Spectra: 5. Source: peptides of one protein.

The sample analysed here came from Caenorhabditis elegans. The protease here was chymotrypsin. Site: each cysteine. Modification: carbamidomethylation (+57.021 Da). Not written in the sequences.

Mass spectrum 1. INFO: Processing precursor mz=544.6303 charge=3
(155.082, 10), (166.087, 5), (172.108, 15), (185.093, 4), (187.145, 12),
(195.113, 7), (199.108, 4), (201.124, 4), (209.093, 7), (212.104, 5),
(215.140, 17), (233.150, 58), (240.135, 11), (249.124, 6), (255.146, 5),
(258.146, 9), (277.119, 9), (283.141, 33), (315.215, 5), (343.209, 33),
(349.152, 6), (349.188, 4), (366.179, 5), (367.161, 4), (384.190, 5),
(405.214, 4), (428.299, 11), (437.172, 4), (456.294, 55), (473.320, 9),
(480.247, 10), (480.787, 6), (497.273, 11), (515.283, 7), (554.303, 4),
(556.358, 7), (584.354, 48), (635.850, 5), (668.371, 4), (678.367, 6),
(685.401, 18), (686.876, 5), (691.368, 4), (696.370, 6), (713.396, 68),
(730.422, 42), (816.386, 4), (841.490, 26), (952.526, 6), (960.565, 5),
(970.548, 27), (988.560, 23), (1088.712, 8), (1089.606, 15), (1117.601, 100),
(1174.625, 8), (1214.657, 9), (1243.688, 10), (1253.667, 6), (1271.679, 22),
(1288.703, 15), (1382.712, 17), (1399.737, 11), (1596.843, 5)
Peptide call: RSVLQEKFEPGQTL
Certainty: 99%
Annotated peaks:
ion	m/z
int PG	155.082
b3²⁺	172.108
y2-H2O	215.140
y2	233.150
int EK-H2O	240.135
int FE-CO	249.124
int EK	258.146
int FE	277.119
int PGQ	283.141
a3	315.215
b3	343.209
int PGQT	384.190
int EKF	405.214
a4	428.299
b4	456.294
y5-H2O	497.273
y5	515.283
a5	556.358
b5	584.354
a6	685.401
b12-H2O²⁺	691.368
b6-NH3	696.370
b6	713.396
b7	841.490
a8	960.565
b8-H2O	970.548
b8	988.560
a9	1089.606
b9	1117.601
b10	1214.657
a11	1243.688
b11-H2O	1253.667
b11	1271.679
b12-NH3	1382.712
b12	1399.737

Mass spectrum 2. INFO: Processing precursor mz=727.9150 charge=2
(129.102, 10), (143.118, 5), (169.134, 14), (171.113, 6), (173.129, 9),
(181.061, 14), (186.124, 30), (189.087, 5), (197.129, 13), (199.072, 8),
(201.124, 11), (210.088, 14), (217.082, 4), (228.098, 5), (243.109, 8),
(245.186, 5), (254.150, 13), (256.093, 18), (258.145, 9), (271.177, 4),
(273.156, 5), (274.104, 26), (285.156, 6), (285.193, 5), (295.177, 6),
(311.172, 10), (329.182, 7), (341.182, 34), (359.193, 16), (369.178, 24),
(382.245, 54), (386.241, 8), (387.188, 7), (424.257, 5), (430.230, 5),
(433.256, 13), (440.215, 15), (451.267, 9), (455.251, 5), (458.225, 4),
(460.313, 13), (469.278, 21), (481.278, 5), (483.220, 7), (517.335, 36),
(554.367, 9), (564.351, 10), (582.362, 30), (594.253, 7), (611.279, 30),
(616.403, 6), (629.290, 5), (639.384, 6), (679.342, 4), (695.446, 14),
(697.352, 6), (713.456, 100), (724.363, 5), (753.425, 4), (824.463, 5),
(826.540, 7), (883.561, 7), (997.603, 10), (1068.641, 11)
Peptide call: ESGLANGLPVGKSLL
Certainty: 99%
Annotated peaks:
ion	m/z
int GL-CO	143.118
int PV-CO	169.134
int GL	171.113
int SL-CO	173.129
int GK	186.124
a2	189.087
int PV	197.129
b2-H2O	199.072
int SL	201.124
b2	217.082
int ANG	243.109
y2	245.186
int PVG	254.150
b3-H2O	256.093
int SGL	258.145
int GKS	273.156
b3	274.104
int NGL	285.156
int VGK	285.193
int SGLA	329.182
a4	359.193
b4-H2O	369.178
int PVGK	382.245
int GKSL	386.241
b4	387.188
a5	430.230
b5-H2O	440.215
b5	458.225
y4	460.313
int PVGKS	469.278
y5	517.335
y12-H2O²⁺	582.362
b7-H2O	611.279
y6	616.403
b7	629.290
y7-H2O	695.446
y7	713.456
b8-H2O	724.363
y8	826.540
y9	883.561
y10	997.603
y11	1068.641

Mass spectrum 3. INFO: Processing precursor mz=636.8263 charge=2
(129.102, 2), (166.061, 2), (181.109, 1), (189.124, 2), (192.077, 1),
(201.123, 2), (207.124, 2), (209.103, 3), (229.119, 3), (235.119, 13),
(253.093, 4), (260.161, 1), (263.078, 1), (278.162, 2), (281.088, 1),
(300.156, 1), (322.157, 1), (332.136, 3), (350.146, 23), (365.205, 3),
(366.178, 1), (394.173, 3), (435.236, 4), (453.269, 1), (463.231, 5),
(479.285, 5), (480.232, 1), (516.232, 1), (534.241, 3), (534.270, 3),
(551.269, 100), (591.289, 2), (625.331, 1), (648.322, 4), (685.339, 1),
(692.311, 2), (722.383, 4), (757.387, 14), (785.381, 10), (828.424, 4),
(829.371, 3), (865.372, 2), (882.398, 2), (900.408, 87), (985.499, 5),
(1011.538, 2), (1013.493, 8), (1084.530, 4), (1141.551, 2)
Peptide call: AHRADPHDIAGL
Certainty: 99%
Annotated peaks:
ion	m/z
a2	181.109
y2	189.124
int DI-CO	201.123
int PH-CO	207.124
b2	209.103
int DI	229.119
int PH	235.119
int HD	253.093
y3	260.161
int DIA	300.156
int DPH	350.146
b3	365.205
int HDI	366.178
int PHDI	463.231
int HRAD	480.232
b5-NH3	534.241
int PHDIA	534.270
b5	551.269
int PHDIAG	591.289
y6	625.331
b6	648.322
y7	722.383
a7	757.387
b7	785.381
b8-H2O	882.398
b8	900.408
a9	985.499
b9	1013.493
b10	1084.530
b11	1141.551

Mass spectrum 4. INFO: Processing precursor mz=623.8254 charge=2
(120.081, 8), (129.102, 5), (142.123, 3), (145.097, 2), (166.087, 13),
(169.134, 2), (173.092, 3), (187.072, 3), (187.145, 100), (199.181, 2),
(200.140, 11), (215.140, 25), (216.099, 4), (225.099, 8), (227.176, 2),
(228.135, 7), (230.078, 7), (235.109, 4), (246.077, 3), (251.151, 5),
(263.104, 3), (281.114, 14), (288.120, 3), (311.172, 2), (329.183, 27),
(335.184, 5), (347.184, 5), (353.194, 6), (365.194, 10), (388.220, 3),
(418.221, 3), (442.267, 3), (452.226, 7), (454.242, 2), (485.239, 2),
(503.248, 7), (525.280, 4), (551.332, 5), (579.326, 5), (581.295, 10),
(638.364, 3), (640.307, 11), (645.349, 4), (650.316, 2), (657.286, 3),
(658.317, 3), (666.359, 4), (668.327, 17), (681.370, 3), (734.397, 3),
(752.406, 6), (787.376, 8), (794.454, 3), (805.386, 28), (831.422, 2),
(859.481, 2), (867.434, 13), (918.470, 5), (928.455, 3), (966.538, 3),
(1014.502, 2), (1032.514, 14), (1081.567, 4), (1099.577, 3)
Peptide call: TINLHSKTADF
Certainty: 99%
Annotated peaks:
ion	m/z
immonium F	120.081
int TA-CO	145.097
y1	166.087
int TA	173.092
int AD	187.072
a2	187.145
int IN-CO	200.140
b2	215.140
int HS	225.099
int IN	228.135
int LH	251.151
y2-H2O	263.104
y2	281.114
int TAD	288.120
b3-H2O	311.172
b3	329.183
int HSK-H2O	335.184
int HSK	353.194
int NLH	365.194
int SKTA	388.220
b4	442.267
int NLHS	452.226
int HSKT	454.242
a5	551.332
b5	579.326
y5	581.295
a6	638.364
y6-H2O	650.316
b6	666.359
y6	668.327
y7-H2O	787.376
b7	794.454
y7	805.386
y8	918.470
b9	966.538
y9-H2O	1014.502
y9	1032.514
b10	1081.567

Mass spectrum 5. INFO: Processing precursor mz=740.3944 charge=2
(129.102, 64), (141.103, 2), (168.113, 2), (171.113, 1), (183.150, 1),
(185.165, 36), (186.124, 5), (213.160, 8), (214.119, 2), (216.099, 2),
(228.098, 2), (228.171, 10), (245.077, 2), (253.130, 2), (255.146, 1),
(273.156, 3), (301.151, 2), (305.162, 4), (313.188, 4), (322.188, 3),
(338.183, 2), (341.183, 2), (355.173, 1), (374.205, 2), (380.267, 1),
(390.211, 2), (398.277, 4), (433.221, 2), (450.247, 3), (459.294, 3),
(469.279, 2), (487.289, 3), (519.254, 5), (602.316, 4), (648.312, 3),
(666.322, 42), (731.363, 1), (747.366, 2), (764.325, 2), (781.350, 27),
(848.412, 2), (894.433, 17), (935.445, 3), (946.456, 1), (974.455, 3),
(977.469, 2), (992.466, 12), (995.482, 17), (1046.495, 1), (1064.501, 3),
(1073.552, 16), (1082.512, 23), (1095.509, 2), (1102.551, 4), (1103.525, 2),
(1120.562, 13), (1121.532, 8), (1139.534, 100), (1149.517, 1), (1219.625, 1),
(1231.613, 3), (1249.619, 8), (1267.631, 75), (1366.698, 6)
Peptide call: IVKGSTIDESQRF
Certainty: 99%
Annotated peaks:
ion	m/z
a2	185.165
int KG	186.124
b2	213.160
int SQ	216.099
int VK	228.171
int DE	245.077
int KGS-H2O	255.146
int KGS	273.156
y2-NH3	305.162
y2	322.188
int KGST	374.205
b4-H2O	380.267
b4	398.277
y3-NH3	433.221
y3	450.247
y5-H2O	648.312
y5	666.322
y6-NH3	764.325
y6	781.350
y7	894.433
y8-H2O	977.469
y8	995.482
y9-H2O	1064.501
y9	1082.512
y10-H2O	1121.532
y10	1139.534
y11-H2O	1249.619
y11	1267.631
y12	1366.698

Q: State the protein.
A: 32 kDa beta-galactoside-binding lectin (lec-1, P36573).

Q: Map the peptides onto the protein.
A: RSVLQEKFEPGQTL (14-27), IVKGSTIDESQRF (28-40), TINLHSKTADF (41-51), ESGLANGLPVGKSLL (153-167), AHRADPHDIAGL (254-265).

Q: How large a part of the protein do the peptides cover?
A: Of the 279 residues in the protein, the peptides cover 65, or 23%.